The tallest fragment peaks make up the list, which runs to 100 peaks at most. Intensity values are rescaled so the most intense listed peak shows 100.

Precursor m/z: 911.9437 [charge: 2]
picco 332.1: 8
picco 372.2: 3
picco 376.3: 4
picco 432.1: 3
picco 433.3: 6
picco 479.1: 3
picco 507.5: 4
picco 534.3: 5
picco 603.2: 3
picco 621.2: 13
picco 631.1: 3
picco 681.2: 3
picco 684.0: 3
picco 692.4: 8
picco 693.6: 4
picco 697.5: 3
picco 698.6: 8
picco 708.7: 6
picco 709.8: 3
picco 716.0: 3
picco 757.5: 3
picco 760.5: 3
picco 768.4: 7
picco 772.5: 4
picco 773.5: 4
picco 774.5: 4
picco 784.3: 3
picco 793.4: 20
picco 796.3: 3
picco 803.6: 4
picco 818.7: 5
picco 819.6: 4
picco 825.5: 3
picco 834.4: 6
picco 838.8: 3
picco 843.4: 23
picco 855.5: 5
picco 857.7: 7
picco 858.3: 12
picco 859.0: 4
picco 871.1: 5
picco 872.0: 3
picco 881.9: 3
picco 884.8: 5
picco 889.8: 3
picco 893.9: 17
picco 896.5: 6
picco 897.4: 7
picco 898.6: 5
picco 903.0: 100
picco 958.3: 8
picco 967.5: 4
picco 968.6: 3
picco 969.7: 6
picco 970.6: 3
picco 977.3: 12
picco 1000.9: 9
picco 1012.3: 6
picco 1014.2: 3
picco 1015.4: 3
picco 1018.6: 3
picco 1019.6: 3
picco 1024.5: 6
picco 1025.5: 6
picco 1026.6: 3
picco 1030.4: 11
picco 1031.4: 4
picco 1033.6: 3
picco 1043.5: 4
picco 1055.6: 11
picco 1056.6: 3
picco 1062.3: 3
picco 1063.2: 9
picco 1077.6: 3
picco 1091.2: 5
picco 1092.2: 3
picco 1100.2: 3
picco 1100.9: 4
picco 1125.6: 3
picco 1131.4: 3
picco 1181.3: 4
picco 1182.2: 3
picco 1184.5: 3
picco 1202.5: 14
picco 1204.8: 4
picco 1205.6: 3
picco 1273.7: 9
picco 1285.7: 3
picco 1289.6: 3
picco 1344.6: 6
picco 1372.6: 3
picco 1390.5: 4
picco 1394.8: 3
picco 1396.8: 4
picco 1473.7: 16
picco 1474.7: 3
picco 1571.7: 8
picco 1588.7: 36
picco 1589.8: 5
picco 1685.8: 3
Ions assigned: 332.1 b3-H2O | 376.3 y1 | 433.3 y2 | 479.1 b4 | 534.3 y3 | 603.2 b6-H2O | 621.2 b6 | 692.4 y5 | 693.6 y5 isotope | 768.4 b7 | 793.4 y6 | 843.4 y14++ | 897.4 b8-H2O | 898.6 b8-H2O isotope | 903.0 prec-H2O++ | 1012.3 b9-H2O | 1030.4 b9 | 1031.4 b9 isotope | 1055.6 y8 | 1056.6 y8 isotope | 1131.4 b10 | 1184.5 b11-H2O | 1202.5 y9 | 1273.7 y10 | 1289.6 b12 | 1344.6 y11 | 1372.6 b13-H2O | 1473.7 y12 | 1474.7 y12 isotope | 1571.7 y13-NH3 | 1588.7 y13 | 1589.8 y13 isotope | 1685.8 y14
Candidate: HPDEAAFFDTASTGK[TMT6plex], confident
Chemical formula: C78[13C]4H120N19[15N]O27 | Calculated monoisotopic mass: 1821.8736 Da | Share of listed intensity explained: 55% | Bond coverage: 12 of 14 | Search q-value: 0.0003 | Protein: Fibrinogen alpha chain (FGA, P02671) | Position in protein: 513-527 | Stretches of unproven order: F8-D9, A11-S12

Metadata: Organism: Homo sapiens. The peptides result from digestion with trypsin. The mass spectrometer used was Orbitrap Fusion, with CID as the fragmentation method. Fragment tolerance: 0.5 m/z.